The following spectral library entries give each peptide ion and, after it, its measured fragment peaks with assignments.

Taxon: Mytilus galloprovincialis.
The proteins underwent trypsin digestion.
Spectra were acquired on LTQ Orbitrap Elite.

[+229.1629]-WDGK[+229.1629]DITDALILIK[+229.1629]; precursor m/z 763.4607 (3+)
132.141 [0.032]
173.149 [0.056]
186.152 [0.059]
188.158 [0.075]
199.179 [0.053]
217.080 [0.030]
219.146 [0.057]
221.159 [0.046]
227.174 [0.042]
230.168 [0.821] "cleaved tag"
248.180 [0.045]
253.240 [0.785]
253.252 [0.560]
255.247 [0.901]
255.259 [1.000]
259.260 [0.885]
259.272 [0.959]
261.266 [0.972]
298.212 [0.032] "int. ALI"
315.263 [0.032]
351.310 [0.046]
376.273 [0.445] "y1"
388.253 [0.052] "a1"
416.246 [0.080] "b1"
489.356 [0.323] "y2"
530.311 [0.042] "int. DGK[+229.1629]"
530.791 [0.127] "b5++"
531.270 [0.204] "b2"
588.295 [0.034] "b3"
602.439 [0.328] "y3"
646.368 [0.037]
659.880 [0.030]
687.227 [0.036]
715.523 [0.146] "y4"
773.433 [0.037]
843.970 [0.050] "b11++"
859.466 [0.065]
899.645 [0.073] "y6"
903.452 [0.124]
905.456 [0.081]
941.057 [0.028]
1002.517 [0.029]
1060.450 [0.028]
1060.571 [0.083] "b5"
1067.623 [0.045]
1086.527 [0.029]
1115.712 [0.032] "y8"
1231.594 [0.150]
1234.607 [0.131]
1303.635 [0.040]
1304.639 [0.078]
1334.317 [0.030]
1389.725 [0.815] "b8"
1398.734 [0.031]
1409.557 [0.030]
1418.724 [0.037]
1460.755 [0.514] "b9"
1494.628 [0.033]
1530.812 [0.052]
1540.426 [0.032]
1540.623 [0.033]
1573.848 [0.233] "b10"
1646.895 [0.036]
1862.336 [0.047]
Probability: 99%

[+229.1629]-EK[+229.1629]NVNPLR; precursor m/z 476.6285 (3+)
102.054 [0.048] "imm. E"
110.071 [0.360]
112.086 [0.041] "imm. R-NH3"
116.070 [0.058]
133.043 [0.066]
136.075 [0.042]
158.092 [0.091] "y1-NH3"
173.149 [0.041]
175.118 [0.616] "y1"
183.149 [0.113]
186.152 [0.047]
188.159 [0.085]
211.143 [0.052]
230.170 [0.659] "cleaved tag"
248.179 [0.093]
251.247 [0.783]
253.254 [1.000]
257.171 [0.063]
257.254 [0.997]
257.267 [0.909]
259.274 [0.988]
271.176 [0.070] "y2-NH3"
331.217 [0.045] "a1"
344.741 [0.042]
351.311 [0.057]
359.211 [0.101] "b1"
368.229 [0.164] "y3-NH3"
376.275 [0.385]
385.255 [0.124] "y3"
386.294 [0.058]
401.763 [0.073]
464.815 [0.110]
482.272 [0.077] "y4-NH3"
499.297 [0.118] "y4"
513.334 [0.098]
529.335 [0.150]
595.352 [0.045]
598.367 [0.066] "y5"
599.858 [0.045]
614.380 [0.071]
635.377 [0.136]
636.877 [0.052]
685.415 [0.045] "int. K[+229.1629]NVN"
695.374 [0.040] "y6-NH3"
700.511 [0.073]
712.404 [0.061] "y6"
795.454 [0.043]
830.504 [0.404] "b3"
886.487 [0.110]
888.496 [0.049]
901.585 [0.300] "a4"
929.577 [0.185] "b4"
1015.628 [0.173] "a5"
1029.665 [0.120]
1043.589 [0.041]
1043.622 [0.622] "b5"
1094.587 [0.044]
1111.616 [0.107]
1113.617 [0.356]
1117.639 [0.136]
1119.634 [0.222]
1270.746 [0.370]
1273.752 [0.253]
1427.869 [0.168] "precursor"
Probability: 99%

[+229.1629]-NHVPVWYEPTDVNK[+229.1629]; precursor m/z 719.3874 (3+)
110.071 [0.069] "imm. H"
120.080 [0.040]
133.042 [0.025]
136.075 [0.188] "imm. Y"
159.091 [0.370] "imm. W"
169.133 [0.210] "int. VP-CO"
171.112 [0.067] "int. PT-CO"
173.149 [0.023]
175.118 [0.025]
176.159 [0.024]
181.097 [0.029] "int. PT-H2O"
186.152 [0.029]
188.159 [0.027]
197.128 [0.121] "int. VP"
199.107 [0.042] "int. PT"
217.081 [0.026] "int. TD"
227.141 [0.042]
229.167 [0.022]
230.170 [0.625] "cleaved tag"
241.140 [0.067] "b2++"
248.181 [0.023]
253.241 [0.292]
253.254 [0.321]
255.260 [0.350]
257.267 [0.348]
261.268 [0.391]
265.117 [0.022]
276.675 [0.022]
296.123 [0.032] "int. PTD-H2O"
314.134 [0.108] "int. PTD"
316.217 [0.022] "a1"
322.154 [0.090]
330.269 [0.041]
344.212 [0.283] "b1"
376.275 [0.243] "y1"
383.206 [0.067] "int. PVW"
425.167 [0.023]
437.281 [0.022]
453.276 [0.272] "a2"
459.779 [0.030]
473.290 [0.062] "y2-NH3"
481.271 [0.989] "b2"
490.318 [0.313] "y2"
523.341 [0.025]
552.343 [0.161] "a3"
572.359 [0.028] "y3-NH3"
580.339 [1.000] "b3"
589.385 [0.198] "y3"
643.323 [0.023]
651.402 [0.026]
677.392 [0.144] "b4"
704.413 [0.166] "y4"
748.463 [0.092] "a5"
776.459 [0.262] "b5"
787.447 [0.021] "y5-H2O"
805.462 [0.148] "y5"
902.512 [0.300] "y6"
934.538 [0.027]
1031.554 [0.024] "y7"
1125.609 [0.055] "b7"
1280.720 [0.025]
1281.737 [0.027]
1282.729 [0.048]
1437.847 [0.087]
Probability: 99%